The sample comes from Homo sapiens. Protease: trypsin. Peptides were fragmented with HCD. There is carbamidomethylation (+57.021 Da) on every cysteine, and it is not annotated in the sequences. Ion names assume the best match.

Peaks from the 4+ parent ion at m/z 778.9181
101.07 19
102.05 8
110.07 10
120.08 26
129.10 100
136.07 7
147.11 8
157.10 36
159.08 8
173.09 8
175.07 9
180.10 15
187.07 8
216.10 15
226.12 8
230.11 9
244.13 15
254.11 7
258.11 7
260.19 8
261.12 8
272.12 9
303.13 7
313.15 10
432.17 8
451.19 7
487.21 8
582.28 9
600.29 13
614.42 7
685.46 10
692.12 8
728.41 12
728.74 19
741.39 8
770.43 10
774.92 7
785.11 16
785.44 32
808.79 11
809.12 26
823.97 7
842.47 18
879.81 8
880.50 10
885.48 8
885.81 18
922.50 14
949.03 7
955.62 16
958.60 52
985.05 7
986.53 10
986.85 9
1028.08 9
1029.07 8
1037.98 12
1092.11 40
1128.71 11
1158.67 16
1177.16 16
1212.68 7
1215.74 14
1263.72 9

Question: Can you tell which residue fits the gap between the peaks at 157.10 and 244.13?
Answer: The difference is 87.03, which corresponds to serine (S), residue mass 87.03.

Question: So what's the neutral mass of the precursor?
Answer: 3111.643 Da [(m/z − 1.00728) × 4].

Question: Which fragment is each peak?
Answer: 147.11 [y1] | 260.19 [y2] | 614.42 [y6] | 685.46 [y7] | 1158.67 [y12] | 823.97 [y16²⁺] | 880.50 [y17²⁺] | 949.03 [y18²⁺] | 1028.08 [y20²⁺] | 1092.11 [y22²⁺] | 728.41 [y22³⁺] | 1177.16 [y24²⁺] | 785.11 [y24³⁺] | 1212.68 [y25²⁺] | 808.79 [y25³⁺] | 842.47 [y26³⁺] | 885.48 [y27³⁺] | 157.10 [b2] | 244.13 [b3] | 226.12 [b3-H2O] | 313.15 [b4-H2O] | 129.10 [a2] | 159.08 [AS internal] | 173.09 [TA internal] | 175.07 [SS internal] | 216.10 [SQ internal] | 230.11 [TAG internal] | 258.11 [QE internal] | 303.13 [SSQ internal] | 432.17 [SSQE internal] | 101.07 [Imm-Q] | 102.05 [Imm-E] | 110.07 [Imm-H] | 120.08 [Imm-F] | 728.74 [y22³⁺ isotope] | 809.12 [y25³⁺ isotope] | 885.81 [y27³⁺ isotope]

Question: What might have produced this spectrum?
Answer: GVSSQETAGIGASAHLVNFKGTDTVAGLALIK
Assignment confidence: very high

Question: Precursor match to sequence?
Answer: Compared with the calculated m/z (778.9214), the error amounts to -4.2 ppm.

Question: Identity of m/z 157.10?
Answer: m/z 157.10 is identified as b2, representing the first 2 residues (GV), charge 1+.

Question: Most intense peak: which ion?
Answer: The signal at m/z 129.10 is annotated a2: the first 2 residues (GV), charge 1+, minus CO.